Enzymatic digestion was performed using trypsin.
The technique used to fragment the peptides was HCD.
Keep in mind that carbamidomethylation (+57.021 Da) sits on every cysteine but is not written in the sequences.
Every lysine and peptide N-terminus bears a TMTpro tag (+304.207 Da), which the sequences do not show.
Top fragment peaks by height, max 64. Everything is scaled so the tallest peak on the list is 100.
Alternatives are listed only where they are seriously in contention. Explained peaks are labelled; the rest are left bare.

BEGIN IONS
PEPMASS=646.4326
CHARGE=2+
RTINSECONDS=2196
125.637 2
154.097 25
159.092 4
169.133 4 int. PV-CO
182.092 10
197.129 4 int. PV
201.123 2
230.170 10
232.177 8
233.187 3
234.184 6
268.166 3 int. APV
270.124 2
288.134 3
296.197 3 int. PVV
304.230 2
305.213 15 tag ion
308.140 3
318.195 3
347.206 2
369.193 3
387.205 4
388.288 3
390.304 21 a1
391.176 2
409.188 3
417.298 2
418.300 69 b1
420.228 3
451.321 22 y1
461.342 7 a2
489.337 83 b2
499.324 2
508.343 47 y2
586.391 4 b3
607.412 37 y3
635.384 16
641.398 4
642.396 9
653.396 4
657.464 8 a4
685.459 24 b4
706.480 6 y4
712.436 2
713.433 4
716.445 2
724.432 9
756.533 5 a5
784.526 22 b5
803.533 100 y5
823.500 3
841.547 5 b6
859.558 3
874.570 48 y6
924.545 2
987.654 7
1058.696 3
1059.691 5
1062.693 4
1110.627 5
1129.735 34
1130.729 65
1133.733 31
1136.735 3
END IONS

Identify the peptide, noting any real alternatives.
- LAPVVGK - very strong, 99%

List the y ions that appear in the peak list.
y1, y2, y3, y4, y5 and y6.